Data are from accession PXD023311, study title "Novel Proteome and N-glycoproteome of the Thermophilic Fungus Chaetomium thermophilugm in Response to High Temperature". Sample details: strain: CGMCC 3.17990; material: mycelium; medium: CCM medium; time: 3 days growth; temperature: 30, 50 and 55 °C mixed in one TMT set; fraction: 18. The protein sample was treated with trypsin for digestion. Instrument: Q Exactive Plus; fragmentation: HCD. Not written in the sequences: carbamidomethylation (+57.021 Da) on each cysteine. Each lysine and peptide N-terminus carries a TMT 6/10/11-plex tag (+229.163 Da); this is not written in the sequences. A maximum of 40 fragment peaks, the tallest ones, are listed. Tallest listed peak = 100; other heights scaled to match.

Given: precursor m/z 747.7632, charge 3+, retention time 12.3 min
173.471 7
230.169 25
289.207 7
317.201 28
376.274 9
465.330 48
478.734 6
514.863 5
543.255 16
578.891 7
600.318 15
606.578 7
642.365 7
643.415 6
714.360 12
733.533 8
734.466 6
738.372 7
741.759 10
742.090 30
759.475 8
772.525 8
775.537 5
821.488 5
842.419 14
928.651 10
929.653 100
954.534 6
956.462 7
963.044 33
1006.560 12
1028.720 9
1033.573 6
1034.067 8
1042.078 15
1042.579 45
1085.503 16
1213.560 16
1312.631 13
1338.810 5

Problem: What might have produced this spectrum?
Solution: SPGENQNEQVPVKK
Match confidence: high

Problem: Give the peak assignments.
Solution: 376.274: y(1); 733.533: y(2); 929.653: y(4); 465.330: y(4)++; 1028.720: y(5); 514.863: y(5)++; 578.891: y(6)++; 643.415: y(7)++; 821.488: y(10)++; 963.044: y(13)++; 642.365: y(13)+++; 317.201: b(1); 600.318: b(4); 714.360: b(5); 842.419: b(6); 956.462: b(7); 1085.503: b(8); 1213.560: b(9); 1312.631: b(10); 954.534: y(13)-NH3++; 289.207: a(1); 741.759: parent-H2O+++; 742.090: parent-NH3+++; 230.169: tag ion